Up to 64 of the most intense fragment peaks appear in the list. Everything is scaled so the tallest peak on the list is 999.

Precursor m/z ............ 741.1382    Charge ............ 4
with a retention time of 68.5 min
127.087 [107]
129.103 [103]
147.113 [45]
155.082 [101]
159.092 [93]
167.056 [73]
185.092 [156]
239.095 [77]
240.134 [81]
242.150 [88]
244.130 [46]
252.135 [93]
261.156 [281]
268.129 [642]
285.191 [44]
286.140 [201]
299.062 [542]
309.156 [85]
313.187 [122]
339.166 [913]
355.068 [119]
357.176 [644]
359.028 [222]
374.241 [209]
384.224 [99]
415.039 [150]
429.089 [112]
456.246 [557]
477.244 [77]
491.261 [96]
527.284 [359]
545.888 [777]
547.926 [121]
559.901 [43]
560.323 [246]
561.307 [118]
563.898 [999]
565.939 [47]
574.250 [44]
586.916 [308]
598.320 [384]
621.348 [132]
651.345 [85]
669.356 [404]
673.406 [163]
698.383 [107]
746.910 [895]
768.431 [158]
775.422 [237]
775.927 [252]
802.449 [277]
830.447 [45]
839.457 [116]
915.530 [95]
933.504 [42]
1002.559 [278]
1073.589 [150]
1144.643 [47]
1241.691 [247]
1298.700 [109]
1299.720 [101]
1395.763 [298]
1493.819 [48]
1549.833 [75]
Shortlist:
1. (+42.01)-AATAVAAAVAGTESAQGPPGPAASLELWLNK (confidence 99%)
Formula: C131H209N35O43 | From protein: ADP-ribosylation factor-binding protein GGA2 (GGA2, Q9UJY4) | Protein positions: 2-32 | Residues the ladder does not order: A1-A2, G11-Q16
Fragment ions:
b4-H2O	339.166
y14++	746.910
b4	357.176
b3-H2O	268.129
b5	456.246
b8	669.356
b7	598.320
b6	527.284
y13	1395.763
y2	261.156
y8	1002.559
y6	802.449
y15++ 13C	775.927
y11	1241.691
y4	560.323
y15++	775.422
y3	374.241
b3	286.140
y5	673.406
b9	768.431
b2	185.092
y9	1073.589
y11++	621.348
internal-AVAA	313.187
b10	839.457
y12	1298.700
y13++	698.383
internal-GP-CO	127.087
y1-H2O	129.103
internal-GP	155.082
internal-PPGPAA	491.261
y7	915.530
W immonium	159.092
internal-GPP	252.135
internal-AVA	242.150
b8-H2O	651.345
internal-GPPG	309.156
internal-PAA	240.134
y15	1549.833
y10	1144.643
y2-NH3	244.130
y1	147.113
y16-H2O++	830.447

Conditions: Derived from Homo sapiens. Protease: trypsin. Ion dissociation was performed by HCD.